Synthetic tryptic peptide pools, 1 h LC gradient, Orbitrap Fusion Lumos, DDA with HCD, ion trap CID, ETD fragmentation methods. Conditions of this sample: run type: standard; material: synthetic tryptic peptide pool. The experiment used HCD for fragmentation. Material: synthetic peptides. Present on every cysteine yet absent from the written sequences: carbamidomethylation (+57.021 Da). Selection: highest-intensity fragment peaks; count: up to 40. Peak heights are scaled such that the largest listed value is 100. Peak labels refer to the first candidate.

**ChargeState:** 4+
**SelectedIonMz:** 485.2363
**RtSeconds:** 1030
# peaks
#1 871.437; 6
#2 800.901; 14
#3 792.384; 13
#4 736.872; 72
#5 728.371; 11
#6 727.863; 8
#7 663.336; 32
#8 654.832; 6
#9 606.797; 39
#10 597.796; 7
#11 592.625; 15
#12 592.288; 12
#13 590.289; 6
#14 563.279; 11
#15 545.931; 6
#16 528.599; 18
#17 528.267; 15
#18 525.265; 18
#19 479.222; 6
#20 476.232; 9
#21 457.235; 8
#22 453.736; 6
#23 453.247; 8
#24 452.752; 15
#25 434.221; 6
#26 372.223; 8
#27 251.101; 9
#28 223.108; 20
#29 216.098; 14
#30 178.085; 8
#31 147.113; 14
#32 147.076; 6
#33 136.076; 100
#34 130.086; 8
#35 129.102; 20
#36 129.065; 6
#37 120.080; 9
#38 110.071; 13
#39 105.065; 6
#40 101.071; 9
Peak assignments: 147.113 y1 | 434.221 y4 | 525.265 y9++ | 606.797 y10++ | 663.336 y11++ | 736.872 y12++ | 800.901 y13++ | 563.279 y14+++ | 592.288 y15+++ | 251.101 b2 | 129.102 y1-H2O | 130.086 y1-NH3 | 597.796 y10-H2O++ | 654.832 y11-NH3++ | 727.863 y12-H2O++ | 792.384 y13-NH3++ | 223.108 a2 | 216.098 int(SQ) | 101.071 imm Q | 110.071 imm H | 120.080 imm F | 136.076 imm Y | 592.625 y15+++ M+1 | 728.371 y12-H2O++ M+1
Best match: YSSQFIYHQRGHTGEK (prob. 99%)
Modifications: none | Molecular formula: C86H124N26O26 | Calculated mass: 1936.9180 Da | Precursor error: -1.0 ppm | Bond coverage: 9 of 15 | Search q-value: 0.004